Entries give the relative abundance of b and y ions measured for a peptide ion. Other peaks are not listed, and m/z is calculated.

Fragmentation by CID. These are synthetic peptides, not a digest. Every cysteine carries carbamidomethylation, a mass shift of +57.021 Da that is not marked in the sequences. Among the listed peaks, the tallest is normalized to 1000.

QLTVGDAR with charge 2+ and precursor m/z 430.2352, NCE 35
175.1190 116 <y1>, 242.1499 400 <b2>, 246.1561 383 <y2>, 259.1401 10 <y5²⁺>, 309.6639 146 <y6²⁺>, 343.1976 44 <b3>,
361.1830 120 <y3>, 366.2060 38 <y7²⁺>, 418.2045 1000 <y4>, 442.2660 31 <b4>, 499.2875 13 <b5>, 517.2729 151 <y5>,
614.3144 159 <b6>, 618.3206 327 <y6>, 685.3515 52 <b7>, 731.4046 30 <y7>

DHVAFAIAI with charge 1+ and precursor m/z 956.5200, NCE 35
352.1616 41 <b3>, 387.2602 1 <y4>, 423.1987 54 <b4>, 534.3286 7 <y5>, 570.2671 114 <b5>, 605.3657 22 <y6>,
641.3042 503 <b6>, 704.4341 10 <y7>, 754.3882 1000 <b7>, 825.4254 974 <b8>, 841.4930 23 <y8>

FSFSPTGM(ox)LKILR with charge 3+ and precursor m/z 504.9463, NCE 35
175.1190 9 <y1>, 201.1472 8 <y3²⁺>, 235.1077 138 <b2>, 265.1947 1 <y4²⁺>, 288.2030 4 <y2>, 382.1761 14 <b3>,
395.2544 5 <y6²⁺>, 401.2871 8 <y3>, 423.7651 13 <y7²⁺>, 469.2082 71 <b4>, 474.2890 15 <y8²⁺>, 522.8154 266 <y9²⁺>,
529.3820 5 <y4>, 566.2609 245 <b5>, 566.3314 245 <y10²⁺>, 639.8655 1000 <y11²⁺>, 642.4661 15 <y5>, 667.3086 4 <b6>,
669.8599 6 <b12²⁺>, 683.3816 213 <y12²⁺>, 724.3301 2 <b7>, 789.5015 3 <y6>, 846.5229 2 <y7>, 871.3655 1 <b8>,
947.5707 1 <y8>, 984.4495 1 <b9>, 1044.6234 1 <y9>

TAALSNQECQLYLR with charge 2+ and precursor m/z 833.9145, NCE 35
244.1292 56 <b3>, 288.2030 244 <y2>, 357.2133 105 <b4>, 444.2453 61 <b5>, 451.2664 827 <y3>, 491.2448 1 <y7²⁺>,
555.2740 27 <y8²⁺>, 558.2882 54 <b6>, 564.3504 391 <y4>, 612.2955 62 <y9²⁺>, 655.8115 123 <y10²⁺>, 686.3468 119 <b7>,
692.4090 259 <y5>, 712.3536 650 <y11²⁺>, 747.8721 786 <y12²⁺>, 783.3907 18 <y13²⁺>, 815.3893 176 <b8>, 852.4396 689 <y6>,
975.4200 67 <b9>, 981.4822 730 <y7>, 1103.4786 136 <b10>, 1109.5408 392 <y8>, 1216.5626 422 <b11>, 1223.5837 600 <y9>,
1310.6157 1000 <y10>, 1379.6260 253 <b12>, 1423.6998 76 <y11>, 1492.7101 211 <b13>, 1494.7369 35 <y12>, 1565.7740 1 <y13>

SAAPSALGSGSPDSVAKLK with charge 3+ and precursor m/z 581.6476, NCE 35
230.1135 49 <b3>, 230.1681 49 <y4²⁺>, 260.1969 1 <y2>, 279.7023 1 <y5²⁺>, 323.2183 1 <y6²⁺>, 327.1663 2 <b4>,
388.2918 1 <y3>, 414.1983 1 <b5>, 429.2582 4 <y8²⁺>, 459.3289 1 <y4>, 472.7742 4 <y9²⁺>, 485.2354 6 <b6>,
501.2849 8 <y10²⁺>, 544.8010 7 <y11²⁺>, 573.3117 39 <y12²⁺>, 598.3195 7 <b7>, 629.8537 24 <y13²⁺>, 645.4294 2 <y6>,
655.3409 2 <b8>, 665.3723 12 <y14²⁺>, 708.8883 26 <y15²⁺>, 742.3730 2 <b9>, 757.4147 1000 <y16²⁺>, 760.4564 3 <y7>,
792.9332 500 <y17²⁺>, 798.9150 1 <b18²⁺>, 799.3945 1 <b10>, 828.4518 10 <y18²⁺>, 857.5091 2 <y8>, 886.4265 1 <b11>,
944.5411 1 <y9>, 1001.5626 1 <y10>, 1145.6161 1 <y12>, 1258.7002 1 <y13>

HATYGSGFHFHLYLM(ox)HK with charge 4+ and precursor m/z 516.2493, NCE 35
147.1128 7 <y1>, 182.1019 2 <y4³⁺>, 209.1033 99 <b2>, 216.1072 11 <y3²⁺>, 237.1108 55 <b4²⁺>, 274.1510 8 <y6³⁺>,
284.1717 49 <y2>, 309.1375 15 <b6²⁺>, 310.1510 29 <b3>, 319.8373 12 <y7³⁺>, 320.1437 12 <b9³⁺>, 354.1809 78 <y5²⁺>,
368.8601 31 <y8³⁺>, 369.1665 31 <b10³⁺>, 410.7229 296 <y6²⁺>, 411.1825 296 <b8²⁺>, 414.8528 191 <b11³⁺>, 431.2071 83 <y3>,
452.5475 138 <b12³⁺>, 463.5692 85 <y10³⁺>, 473.2143 106 <b4>, 479.2524 104 <y7²⁺>, 479.7119 104 <b9²⁺>, 482.5764 54 <y11³⁺>,
506.9019 774 <b13³⁺>, 511.5871 25 <y12³⁺>, 530.2358 117 <b5>, 530.5942 117 <y13³⁺>, 544.2912 284 <y4>, 544.5966 284 <b14³⁺>,
552.7866 173 <y8²⁺>, 553.2462 173 <b10²⁺>, 584.9487 37 <y14³⁺>, 593.6085 61 <b15³⁺>, 617.2678 99 <b6>, 618.6312 1000 <y15³⁺>,
621.7756 758 <b11²⁺>, 639.2947 365 <b16³⁺>, 642.3103 139 <y16³⁺>, 674.2892 147 <b7>, 678.3176 277 <b12²⁺>, 694.8502 88 <y10²⁺>,
707.3545 232 <y5>, 723.3610 205 <y11²⁺>, 759.8493 37 <b13²⁺>, 766.8770 47 <y12²⁺>, 795.3878 228 <y13²⁺>, 816.3913 51 <b14²⁺>,
820.4386 26 <y6>, 821.3577 55 <b8>, 876.9194 51 <y14²⁺>, 889.9090 135 <b15²⁺>, 927.4432 4 <y15²⁺>, 957.4975 13 <y7>,
958.4166 21 <b9>, 958.4385 21 <b16²⁺>, 1105.4850 28 <b10>, 1242.5439 2 <b11>

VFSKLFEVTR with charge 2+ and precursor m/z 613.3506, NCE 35
175.1190 10 <y1>, 247.1441 94 <b2>, 276.1666 53 <y2>, 288.1812 4 <b5²⁺>, 326.1767 2 <y5²⁺>, 334.1761 75 <b3>,
375.2350 161 <y3>, 426.2367 4 <b7²⁺>, 446.7662 157 <y7²⁺>, 462.2711 101 <b4>, 475.7709 5 <b8²⁺>, 490.2822 830 <y8²⁺>,
504.2776 230 <y4>, 526.2947 9 <b9²⁺>, 563.8164 517 <y9²⁺>, 575.3552 270 <b5>, 651.3461 938 <y5>, 722.4236 79 <b6>,
764.4301 1000 <y6>, 851.4662 100 <b7>, 892.5251 149 <y7>, 950.5346 45 <b8>, 979.5571 520 <y8>, 1051.5823 31 <b9>,
1126.6255 14 <y9>